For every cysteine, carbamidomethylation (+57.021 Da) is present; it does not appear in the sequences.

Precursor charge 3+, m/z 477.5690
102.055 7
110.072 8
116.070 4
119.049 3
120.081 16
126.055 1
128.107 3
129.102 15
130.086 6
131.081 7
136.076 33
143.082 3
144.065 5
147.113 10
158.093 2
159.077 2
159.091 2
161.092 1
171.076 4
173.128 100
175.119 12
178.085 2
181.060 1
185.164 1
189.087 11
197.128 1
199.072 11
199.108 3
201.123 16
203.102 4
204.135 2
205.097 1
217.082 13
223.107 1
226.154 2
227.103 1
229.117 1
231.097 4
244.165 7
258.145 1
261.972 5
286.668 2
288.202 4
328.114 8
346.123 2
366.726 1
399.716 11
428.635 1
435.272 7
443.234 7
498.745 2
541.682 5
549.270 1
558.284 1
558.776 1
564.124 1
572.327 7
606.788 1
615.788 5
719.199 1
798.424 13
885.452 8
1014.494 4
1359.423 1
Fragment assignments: a2 = 173.128, b2 = 201.123, imm. F = 120.081, y6 = 798.424, int. DT = 217.082, y1 = 175.119, int. DT-CO = 189.087, y6^2 = 399.716, int. DT-H2O = 199.072, int. DTE-H2O = 328.114, imm. H = 110.072, y7 = 885.452, y4 = 572.327, y7^2 = 443.234, imm. E = 102.055, y3 = 435.272, y10^2 = 615.788, y2 = 288.202, y8 = 1014.494, int. TE = 231.097, int. TE-CO = 203.102, int. PE-CO = 199.108, y4^2 = 286.668, int. DTE = 346.123, y8-H2O^2 = 498.745, y1-NH3 = 158.093, int. PE = 227.103, y9-H2O^2 = 549.270, y10-H2O^2 = 606.788, y9^2 = 558.284, int. LD = 229.117
Top candidate: SLDTESPEHFIR (prob. 99%)
Modified residues: none
Precursor mass error: +1.0 ppm
Cleavages seen: 9 of 11
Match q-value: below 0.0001
Source protein: PDZ domain-containing protein (TRIADDRAFT_27973, B3S1C8)
Protein positions: 560-571
Observed mass: 1429.685 Da
Order taken from the database: S1-L2, P7-E8

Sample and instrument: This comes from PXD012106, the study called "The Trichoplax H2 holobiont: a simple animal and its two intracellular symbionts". The analysed material came from Trichoplax sp. H2. Sample conditions: material: whole animals. The protease used was trypsin. Run on Q Exactive, fragmented with HCD.